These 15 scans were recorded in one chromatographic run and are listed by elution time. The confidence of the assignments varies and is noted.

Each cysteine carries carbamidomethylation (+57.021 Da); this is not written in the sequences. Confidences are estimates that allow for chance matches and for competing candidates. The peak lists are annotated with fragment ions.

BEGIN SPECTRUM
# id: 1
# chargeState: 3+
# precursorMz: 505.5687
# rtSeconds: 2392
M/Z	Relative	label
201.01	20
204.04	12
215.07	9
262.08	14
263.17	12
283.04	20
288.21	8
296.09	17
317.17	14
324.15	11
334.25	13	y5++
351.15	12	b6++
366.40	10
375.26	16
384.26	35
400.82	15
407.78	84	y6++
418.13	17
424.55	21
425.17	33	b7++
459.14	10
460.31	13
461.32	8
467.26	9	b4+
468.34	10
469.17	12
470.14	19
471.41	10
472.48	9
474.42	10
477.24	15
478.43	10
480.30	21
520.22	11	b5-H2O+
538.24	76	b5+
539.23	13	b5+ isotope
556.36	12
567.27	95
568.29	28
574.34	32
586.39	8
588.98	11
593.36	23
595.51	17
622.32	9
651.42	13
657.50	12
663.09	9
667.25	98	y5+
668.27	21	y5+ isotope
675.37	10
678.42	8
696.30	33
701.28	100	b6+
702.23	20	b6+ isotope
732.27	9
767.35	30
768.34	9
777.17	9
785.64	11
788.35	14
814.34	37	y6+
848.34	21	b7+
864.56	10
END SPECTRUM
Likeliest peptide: HIDTAYFYNNEK
Conf.: probable, 90%
Bond coverage: 4 of 11
Organism: Trypanosoma cruzi

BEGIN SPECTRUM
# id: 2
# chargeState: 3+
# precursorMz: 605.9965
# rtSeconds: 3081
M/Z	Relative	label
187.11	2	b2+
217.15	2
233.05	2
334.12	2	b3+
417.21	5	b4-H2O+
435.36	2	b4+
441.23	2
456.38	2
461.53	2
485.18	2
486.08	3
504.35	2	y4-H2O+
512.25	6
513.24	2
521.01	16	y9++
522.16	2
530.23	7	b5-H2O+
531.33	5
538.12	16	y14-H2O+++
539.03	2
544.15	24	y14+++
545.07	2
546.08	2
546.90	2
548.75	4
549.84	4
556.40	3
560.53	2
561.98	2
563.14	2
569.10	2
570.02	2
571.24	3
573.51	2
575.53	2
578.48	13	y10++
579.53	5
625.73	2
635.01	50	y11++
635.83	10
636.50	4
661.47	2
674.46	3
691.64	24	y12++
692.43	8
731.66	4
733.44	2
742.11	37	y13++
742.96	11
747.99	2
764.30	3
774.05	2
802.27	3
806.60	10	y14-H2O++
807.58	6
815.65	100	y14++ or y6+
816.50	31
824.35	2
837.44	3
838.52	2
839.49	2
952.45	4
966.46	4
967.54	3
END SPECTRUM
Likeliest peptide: SVFTIIDAPGHRDFIK
Conf.: secure, 99%
Bond coverage: 6 of 15
Organism: Trypanosoma cruzi

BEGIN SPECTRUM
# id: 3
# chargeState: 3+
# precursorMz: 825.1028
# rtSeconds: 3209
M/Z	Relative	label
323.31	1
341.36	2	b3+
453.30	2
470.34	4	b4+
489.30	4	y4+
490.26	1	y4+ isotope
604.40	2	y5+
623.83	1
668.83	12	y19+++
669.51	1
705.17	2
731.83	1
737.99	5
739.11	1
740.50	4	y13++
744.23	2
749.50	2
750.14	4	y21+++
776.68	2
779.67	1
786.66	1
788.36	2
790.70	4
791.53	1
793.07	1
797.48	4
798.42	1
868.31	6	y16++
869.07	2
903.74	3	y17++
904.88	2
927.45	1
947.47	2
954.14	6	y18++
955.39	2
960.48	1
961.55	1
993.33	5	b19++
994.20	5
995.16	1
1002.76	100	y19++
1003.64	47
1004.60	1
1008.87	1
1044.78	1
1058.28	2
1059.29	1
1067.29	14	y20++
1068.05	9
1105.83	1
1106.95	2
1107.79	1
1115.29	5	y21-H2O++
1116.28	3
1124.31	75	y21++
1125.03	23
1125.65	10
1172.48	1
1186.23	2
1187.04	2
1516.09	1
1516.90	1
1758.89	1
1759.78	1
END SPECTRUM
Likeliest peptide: IINEPTAAAIAYGLDKVEDGKER
Conf.: secure, 99%
Bond coverage: 9 of 22

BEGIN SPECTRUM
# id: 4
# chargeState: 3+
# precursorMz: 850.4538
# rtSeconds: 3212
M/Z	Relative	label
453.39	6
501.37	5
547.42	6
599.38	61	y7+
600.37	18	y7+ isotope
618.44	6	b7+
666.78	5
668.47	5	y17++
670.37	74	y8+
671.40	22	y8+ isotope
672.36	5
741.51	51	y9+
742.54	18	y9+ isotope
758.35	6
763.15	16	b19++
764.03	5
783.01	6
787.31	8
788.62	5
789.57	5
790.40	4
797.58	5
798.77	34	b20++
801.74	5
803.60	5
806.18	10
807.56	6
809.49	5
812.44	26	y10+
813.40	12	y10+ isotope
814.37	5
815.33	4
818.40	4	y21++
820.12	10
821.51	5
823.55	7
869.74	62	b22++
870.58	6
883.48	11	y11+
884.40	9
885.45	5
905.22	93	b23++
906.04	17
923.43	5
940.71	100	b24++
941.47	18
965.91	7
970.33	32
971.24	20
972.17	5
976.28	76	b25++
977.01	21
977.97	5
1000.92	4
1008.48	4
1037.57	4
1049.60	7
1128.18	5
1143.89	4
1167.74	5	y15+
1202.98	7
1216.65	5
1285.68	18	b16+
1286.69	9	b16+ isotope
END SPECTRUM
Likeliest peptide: VSFGGVAPAAGGATAAPAAAAAAAAPAAAAAK
Conf.: probable, 85%
Bond coverage: 12 of 31
Organism: Trypanosoma cruzi

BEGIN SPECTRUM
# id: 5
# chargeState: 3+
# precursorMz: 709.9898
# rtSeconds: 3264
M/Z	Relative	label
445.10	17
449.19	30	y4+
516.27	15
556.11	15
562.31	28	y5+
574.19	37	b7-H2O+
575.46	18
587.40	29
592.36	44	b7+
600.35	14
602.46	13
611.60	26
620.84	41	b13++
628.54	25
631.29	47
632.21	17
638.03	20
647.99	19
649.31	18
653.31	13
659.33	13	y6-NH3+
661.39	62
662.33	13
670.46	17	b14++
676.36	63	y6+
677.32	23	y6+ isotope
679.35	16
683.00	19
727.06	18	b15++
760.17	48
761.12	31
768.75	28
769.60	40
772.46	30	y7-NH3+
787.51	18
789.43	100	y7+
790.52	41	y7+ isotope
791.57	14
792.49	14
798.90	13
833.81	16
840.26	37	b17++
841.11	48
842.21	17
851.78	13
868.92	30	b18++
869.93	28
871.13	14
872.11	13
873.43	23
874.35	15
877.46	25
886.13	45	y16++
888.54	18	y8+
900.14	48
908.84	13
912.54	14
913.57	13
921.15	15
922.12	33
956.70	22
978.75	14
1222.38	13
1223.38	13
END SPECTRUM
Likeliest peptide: SGAAASM[+15.9949]PGMM[+15.9949]DTVLNLGMNK
Conf.: favoured, 75%
Close rivals: SGAAASM[+15.9949]PGM[+15.9949]MDTVLNLGMNK (outside chance, 20%)
The peaks do not settle the modification site.
Organism: Trypanosoma cruzi

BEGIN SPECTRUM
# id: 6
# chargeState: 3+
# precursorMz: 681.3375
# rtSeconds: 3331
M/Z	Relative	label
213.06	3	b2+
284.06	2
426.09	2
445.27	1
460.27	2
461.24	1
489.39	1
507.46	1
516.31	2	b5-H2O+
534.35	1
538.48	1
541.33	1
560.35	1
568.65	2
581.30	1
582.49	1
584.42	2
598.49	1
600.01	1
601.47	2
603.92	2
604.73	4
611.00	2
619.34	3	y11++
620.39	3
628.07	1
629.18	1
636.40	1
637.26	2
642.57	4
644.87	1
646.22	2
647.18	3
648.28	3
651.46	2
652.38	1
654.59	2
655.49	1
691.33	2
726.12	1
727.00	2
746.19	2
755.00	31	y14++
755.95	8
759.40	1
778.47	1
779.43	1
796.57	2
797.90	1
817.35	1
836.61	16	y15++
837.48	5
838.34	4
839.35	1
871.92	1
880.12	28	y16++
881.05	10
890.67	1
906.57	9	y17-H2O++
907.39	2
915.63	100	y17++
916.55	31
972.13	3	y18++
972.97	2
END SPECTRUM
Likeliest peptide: VLASYGDVYISDAFGTAHR
Conf.: secure, 99%
Bond coverage: 6 of 18
Organism: Trypanosoma cruzi

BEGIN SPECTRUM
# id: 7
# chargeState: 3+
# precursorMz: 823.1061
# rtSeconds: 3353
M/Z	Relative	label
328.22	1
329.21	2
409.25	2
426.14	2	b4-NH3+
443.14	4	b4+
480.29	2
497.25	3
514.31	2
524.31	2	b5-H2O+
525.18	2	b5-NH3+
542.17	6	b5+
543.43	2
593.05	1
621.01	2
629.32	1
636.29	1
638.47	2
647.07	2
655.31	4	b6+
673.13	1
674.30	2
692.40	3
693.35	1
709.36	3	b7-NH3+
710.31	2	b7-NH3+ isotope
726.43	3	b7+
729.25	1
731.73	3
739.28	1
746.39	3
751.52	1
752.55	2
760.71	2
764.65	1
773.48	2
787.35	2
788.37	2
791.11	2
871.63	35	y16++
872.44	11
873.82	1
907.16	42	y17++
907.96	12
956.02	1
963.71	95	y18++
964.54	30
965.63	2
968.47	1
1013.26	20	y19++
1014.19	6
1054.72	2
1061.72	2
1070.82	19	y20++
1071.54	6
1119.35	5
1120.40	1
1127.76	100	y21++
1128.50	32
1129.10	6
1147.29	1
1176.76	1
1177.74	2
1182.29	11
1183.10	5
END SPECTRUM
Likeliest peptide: NVNDVLAPALVGKDELQQSTLDK
Conf.: probable, 90%
Bond coverage: 6 of 22
Organism: Trypanosoma cruzi

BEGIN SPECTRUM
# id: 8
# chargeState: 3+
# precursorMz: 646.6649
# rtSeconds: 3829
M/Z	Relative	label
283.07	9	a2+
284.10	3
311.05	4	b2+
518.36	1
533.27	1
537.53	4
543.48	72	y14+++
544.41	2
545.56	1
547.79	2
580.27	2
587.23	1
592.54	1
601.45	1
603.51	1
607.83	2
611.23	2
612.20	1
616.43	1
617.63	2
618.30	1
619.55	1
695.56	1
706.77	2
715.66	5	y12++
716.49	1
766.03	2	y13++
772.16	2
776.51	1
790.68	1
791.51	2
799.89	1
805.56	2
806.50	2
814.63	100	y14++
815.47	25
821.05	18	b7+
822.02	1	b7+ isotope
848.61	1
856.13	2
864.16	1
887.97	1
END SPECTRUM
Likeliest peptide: YFPTQALNFAFKDTFK
Conf.: probable, 85%
Bond coverage: 4 of 15
Organism: Trypanosoma cruzi

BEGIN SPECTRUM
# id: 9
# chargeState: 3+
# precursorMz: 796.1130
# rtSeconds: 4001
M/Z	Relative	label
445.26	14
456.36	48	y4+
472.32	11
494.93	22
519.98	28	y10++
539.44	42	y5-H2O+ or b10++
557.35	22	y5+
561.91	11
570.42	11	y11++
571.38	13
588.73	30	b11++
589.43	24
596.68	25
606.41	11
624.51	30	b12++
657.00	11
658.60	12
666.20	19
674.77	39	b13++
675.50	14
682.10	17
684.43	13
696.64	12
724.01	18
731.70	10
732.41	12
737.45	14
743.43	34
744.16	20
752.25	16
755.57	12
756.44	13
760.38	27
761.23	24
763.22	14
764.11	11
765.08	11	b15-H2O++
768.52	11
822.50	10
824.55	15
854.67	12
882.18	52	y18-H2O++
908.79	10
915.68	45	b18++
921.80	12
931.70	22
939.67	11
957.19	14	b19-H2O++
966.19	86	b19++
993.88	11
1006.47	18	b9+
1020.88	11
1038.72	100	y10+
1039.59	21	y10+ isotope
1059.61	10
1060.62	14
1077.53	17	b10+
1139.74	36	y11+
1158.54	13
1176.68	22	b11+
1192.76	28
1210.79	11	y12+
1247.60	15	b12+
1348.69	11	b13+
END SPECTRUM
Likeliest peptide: QYNTVDVSVAVATPTGLITPIVK
Conf.: probable, 90%
Bond coverage: 7 of 22
Organism: Trypanosoma cruzi

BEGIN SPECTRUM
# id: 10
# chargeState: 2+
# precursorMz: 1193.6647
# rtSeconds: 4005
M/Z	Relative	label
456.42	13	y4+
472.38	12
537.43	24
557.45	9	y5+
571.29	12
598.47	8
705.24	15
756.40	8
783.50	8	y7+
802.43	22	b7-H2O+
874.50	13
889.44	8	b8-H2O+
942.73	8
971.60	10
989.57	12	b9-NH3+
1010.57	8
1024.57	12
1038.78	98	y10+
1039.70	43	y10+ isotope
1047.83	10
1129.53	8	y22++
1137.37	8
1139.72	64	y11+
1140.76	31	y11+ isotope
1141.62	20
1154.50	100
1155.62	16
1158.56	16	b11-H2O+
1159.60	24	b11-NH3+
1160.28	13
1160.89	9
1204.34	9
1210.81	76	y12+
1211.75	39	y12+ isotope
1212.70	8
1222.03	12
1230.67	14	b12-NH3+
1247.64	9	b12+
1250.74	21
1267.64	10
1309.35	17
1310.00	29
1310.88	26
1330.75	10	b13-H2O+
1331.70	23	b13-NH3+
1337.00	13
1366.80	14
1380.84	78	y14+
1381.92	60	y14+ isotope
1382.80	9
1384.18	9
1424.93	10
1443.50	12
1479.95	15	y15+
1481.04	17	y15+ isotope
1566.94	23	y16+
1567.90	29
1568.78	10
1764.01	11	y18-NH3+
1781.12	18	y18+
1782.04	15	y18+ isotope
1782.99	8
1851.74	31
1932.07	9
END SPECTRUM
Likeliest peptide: QYNTVDVSVAVATPTGLITPIVK
Conf.: secure, 99%
Bond coverage: 11 of 22
Organism: Trypanosoma cruzi

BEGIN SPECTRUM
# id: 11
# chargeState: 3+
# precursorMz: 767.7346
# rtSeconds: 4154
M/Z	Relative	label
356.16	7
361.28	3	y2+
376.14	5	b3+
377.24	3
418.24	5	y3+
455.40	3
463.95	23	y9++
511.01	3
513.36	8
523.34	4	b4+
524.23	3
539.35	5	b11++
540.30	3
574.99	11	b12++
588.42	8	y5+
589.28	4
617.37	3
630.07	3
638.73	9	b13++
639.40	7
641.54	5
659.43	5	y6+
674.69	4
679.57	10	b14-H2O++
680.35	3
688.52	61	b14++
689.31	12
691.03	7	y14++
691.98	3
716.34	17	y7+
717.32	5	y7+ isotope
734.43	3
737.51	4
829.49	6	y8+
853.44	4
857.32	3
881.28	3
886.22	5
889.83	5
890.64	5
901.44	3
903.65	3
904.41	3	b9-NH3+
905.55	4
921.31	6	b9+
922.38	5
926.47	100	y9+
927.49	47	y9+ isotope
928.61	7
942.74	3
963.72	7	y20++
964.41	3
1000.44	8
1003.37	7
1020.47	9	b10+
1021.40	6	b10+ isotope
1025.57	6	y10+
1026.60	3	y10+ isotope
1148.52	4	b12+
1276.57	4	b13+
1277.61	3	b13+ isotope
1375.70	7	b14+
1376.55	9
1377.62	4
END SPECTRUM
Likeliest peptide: NNFFGGNGIVGAQVPIGAGLGWR
Conf.: secure, 99%
Bond coverage: 14 of 22
Organism: Trypanosoma cruzi

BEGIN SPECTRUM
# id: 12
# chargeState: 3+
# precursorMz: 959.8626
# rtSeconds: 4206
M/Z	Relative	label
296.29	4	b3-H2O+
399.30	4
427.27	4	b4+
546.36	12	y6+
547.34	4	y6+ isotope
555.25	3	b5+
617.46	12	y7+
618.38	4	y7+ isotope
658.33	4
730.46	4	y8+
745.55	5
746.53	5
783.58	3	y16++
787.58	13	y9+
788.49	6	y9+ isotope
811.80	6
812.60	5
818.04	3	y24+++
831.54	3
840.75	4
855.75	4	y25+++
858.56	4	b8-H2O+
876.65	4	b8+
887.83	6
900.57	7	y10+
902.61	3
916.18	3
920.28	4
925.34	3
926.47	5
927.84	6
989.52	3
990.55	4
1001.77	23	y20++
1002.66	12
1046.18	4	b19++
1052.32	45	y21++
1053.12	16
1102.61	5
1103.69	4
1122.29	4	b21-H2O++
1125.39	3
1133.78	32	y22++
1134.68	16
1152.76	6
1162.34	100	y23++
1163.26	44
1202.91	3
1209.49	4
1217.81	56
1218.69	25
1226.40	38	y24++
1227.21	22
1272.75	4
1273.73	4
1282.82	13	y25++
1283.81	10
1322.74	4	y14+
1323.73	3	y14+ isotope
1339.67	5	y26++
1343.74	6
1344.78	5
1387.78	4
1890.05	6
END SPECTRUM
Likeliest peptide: VTLIQGYTIPILDQGHDLIGLAPTGSGK
Conf.: secure, 99%
Bond coverage: 14 of 27
Organism: Trypanosoma cruzi

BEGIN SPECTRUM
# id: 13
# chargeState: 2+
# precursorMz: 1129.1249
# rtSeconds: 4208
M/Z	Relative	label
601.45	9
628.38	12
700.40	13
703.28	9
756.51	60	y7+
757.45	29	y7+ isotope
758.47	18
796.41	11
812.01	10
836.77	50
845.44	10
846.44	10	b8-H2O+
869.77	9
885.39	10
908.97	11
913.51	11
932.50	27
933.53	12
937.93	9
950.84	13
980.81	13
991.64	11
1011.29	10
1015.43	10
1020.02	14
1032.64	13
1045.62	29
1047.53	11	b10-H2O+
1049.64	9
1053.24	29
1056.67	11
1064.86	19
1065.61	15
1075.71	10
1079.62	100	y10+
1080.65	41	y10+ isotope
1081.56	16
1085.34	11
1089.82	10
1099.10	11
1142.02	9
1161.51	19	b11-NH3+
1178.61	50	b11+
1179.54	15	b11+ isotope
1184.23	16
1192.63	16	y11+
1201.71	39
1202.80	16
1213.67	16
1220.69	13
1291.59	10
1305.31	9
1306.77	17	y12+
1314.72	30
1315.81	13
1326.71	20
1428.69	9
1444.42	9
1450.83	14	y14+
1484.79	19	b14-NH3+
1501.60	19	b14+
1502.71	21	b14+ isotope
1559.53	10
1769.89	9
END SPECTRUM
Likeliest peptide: NYIDSTIGSNIPIIPISAQLK
Conf.: probable, 90%
Bond coverage: 5 of 20
Organism: Trypanosoma cruzi

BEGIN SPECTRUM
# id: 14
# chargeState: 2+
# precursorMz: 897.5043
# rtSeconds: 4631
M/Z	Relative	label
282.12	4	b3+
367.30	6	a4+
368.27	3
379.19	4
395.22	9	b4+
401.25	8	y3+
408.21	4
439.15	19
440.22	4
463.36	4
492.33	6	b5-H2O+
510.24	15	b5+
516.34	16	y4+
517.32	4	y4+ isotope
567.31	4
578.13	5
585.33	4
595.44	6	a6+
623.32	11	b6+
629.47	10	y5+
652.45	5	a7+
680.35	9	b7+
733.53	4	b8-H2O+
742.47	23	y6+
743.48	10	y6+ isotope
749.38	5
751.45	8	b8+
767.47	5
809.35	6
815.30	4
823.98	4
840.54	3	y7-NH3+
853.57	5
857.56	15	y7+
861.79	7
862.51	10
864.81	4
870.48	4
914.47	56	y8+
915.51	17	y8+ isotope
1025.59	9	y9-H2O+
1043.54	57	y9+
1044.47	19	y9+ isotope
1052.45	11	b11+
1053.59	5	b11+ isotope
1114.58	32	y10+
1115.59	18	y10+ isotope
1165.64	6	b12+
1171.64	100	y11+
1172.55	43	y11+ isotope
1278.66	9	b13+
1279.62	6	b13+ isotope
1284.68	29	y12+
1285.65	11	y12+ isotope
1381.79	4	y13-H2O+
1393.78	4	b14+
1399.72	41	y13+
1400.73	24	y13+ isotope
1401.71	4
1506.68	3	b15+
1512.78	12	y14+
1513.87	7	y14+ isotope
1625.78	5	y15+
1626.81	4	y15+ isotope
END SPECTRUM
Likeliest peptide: APLIDLGAEGDLIDILR
Conf.: secure, 99%
Bond coverage: 14 of 16
Organism: Trypanosoma cruzi

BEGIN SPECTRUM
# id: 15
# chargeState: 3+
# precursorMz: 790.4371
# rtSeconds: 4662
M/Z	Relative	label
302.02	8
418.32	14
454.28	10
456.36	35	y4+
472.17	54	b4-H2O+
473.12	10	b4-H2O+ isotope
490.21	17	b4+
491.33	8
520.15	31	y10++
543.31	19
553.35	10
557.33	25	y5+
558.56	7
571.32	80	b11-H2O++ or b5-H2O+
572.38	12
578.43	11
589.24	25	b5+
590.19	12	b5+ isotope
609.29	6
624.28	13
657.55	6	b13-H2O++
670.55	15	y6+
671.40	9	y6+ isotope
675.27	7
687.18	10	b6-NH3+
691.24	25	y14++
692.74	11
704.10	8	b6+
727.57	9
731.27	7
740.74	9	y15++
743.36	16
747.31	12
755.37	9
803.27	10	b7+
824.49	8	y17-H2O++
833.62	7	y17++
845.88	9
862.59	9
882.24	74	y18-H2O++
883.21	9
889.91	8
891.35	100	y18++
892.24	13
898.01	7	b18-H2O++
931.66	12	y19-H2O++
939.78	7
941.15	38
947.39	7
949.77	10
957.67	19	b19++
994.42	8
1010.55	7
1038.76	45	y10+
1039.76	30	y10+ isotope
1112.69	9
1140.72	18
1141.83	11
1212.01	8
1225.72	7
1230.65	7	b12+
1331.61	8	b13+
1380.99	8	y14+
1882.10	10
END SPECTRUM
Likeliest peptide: [-17.0265]-QYNTVDVSVAVATPTGLITPIVK
Conf.: secure, 99%
Bond coverage: 11 of 22
Organism: Trypanosoma cruzi

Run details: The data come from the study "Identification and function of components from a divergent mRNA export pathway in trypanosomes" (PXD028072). The origin of the sample is Trypanosoma cruzi Dm28c. The sample was digested using trypsin. What were the spectra measured on? LTQ Orbitrap XL ETD. Fragment tolerance: 0.5 m/z.